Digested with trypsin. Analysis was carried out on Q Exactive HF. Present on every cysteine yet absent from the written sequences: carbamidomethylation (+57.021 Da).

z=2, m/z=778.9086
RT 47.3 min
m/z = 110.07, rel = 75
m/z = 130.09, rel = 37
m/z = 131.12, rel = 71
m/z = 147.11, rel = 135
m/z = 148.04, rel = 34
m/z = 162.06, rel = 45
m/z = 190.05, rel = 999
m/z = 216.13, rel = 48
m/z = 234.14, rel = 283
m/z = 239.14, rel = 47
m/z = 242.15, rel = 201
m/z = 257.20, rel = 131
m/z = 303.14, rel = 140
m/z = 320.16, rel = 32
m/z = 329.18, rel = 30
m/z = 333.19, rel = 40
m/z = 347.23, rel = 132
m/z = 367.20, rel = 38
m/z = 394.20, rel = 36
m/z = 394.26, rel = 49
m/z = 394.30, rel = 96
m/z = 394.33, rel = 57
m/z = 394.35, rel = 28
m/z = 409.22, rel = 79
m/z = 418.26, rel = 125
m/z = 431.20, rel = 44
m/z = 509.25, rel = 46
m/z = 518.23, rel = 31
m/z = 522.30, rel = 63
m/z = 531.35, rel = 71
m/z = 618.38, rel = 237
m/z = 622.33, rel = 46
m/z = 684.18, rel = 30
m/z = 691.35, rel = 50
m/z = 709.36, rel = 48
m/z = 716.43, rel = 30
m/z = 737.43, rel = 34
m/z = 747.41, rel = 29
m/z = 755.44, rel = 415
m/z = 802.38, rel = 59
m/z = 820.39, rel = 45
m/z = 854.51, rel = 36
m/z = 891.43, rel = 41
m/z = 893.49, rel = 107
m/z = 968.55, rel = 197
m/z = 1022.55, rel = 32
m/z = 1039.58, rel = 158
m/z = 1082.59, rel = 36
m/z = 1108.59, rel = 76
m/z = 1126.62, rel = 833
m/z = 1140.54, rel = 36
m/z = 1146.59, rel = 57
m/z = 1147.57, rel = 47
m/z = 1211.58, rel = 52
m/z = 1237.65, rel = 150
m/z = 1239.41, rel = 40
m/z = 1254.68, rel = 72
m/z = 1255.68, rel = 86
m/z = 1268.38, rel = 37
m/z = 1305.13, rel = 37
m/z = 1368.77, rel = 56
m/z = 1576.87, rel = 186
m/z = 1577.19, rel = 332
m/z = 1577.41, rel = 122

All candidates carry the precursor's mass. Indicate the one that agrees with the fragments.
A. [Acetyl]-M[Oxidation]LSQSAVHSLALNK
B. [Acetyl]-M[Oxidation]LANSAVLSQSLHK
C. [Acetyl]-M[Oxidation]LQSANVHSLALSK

The answer is C, [Acetyl]-M[Oxidation]LQSANVHSLALSK. Matched fragment ions of the b and y series: 6 for A, 4 for B and 17 for C.

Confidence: 0.99
Annotated peaks:
m/z 110.07: H immonium
m/z 130.09: y1-NH3
m/z 147.11: y1
m/z 162.06: a1
m/z 190.05: b1
m/z 216.13: y2-H2O
m/z 234.14: y2
m/z 239.14: b2-CH4SO
m/z 242.15: int(LQ)
m/z 303.14: b2
m/z 329.18: int(LQS)
m/z 347.23: y3
m/z 367.20: b3-CH4SO
m/z 409.22: int(HSLA)
m/z 418.26: y4
m/z 431.20: b3
m/z 518.23: b4
m/z 531.35: y5
m/z 618.38: y6
m/z 737.43: y7-H2O
m/z 755.44: y7
m/z 802.38: b7
m/z 854.51: y8
m/z 968.55: y9
m/z 1039.58: y10
m/z 1126.62: y11
m/z 1146.59: b11-CH4SO
m/z 1237.65: y12-NH3
m/z 1254.68: y12
m/z 1255.68: y12 M+1